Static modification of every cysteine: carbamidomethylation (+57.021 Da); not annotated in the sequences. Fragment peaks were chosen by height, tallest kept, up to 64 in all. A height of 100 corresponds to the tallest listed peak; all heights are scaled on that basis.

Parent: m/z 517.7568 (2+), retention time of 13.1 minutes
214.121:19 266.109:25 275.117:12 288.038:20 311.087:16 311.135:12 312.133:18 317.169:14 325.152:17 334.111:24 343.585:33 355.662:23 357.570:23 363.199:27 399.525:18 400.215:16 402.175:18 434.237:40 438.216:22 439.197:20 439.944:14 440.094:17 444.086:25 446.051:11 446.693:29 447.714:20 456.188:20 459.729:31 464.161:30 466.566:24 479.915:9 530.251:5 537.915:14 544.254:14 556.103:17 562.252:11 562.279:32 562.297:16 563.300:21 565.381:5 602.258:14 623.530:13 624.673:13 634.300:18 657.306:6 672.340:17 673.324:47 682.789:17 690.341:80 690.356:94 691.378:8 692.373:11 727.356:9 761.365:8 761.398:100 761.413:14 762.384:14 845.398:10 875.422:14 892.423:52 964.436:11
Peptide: AAMAQQATSR
Match confidence: high, 99%
Elemental formula: C40H71N15O15S
Backbone bonds with an ion: 6 of 9
From protein: Methyl-accepting chemotaxis protein (CCNA_00538, A0A0H3C5P6)
Position in protein: 395-404
Precursor neutral mass: 1033.499 Da
What each peak is: 363.199 = y3+; 434.237 = y4+; 562.297 = y5+; 690.356 = y6+; 761.398 = y7+; 892.423 = y8+; 672.340 = y6-H2O+; 673.324 = y6-NH3+; 456.188 = b5-NH3+

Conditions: This one is from Caulobacter vibrioides NA1000. Washed cell pellets lysed by pressure disruption with 0.01% SDS; FASP with DTT/iodoacetamide and overnight trypsin digestion; nanoElute C18 25 cm nano-LC coupled to timsTOF Pro, DDA-PASEF, Mascot search. Sample details: strain: NA1000; material: whole cells. Digestion was done with trypsin. The mass spectrometer used for acquisition was timsTOF Pro.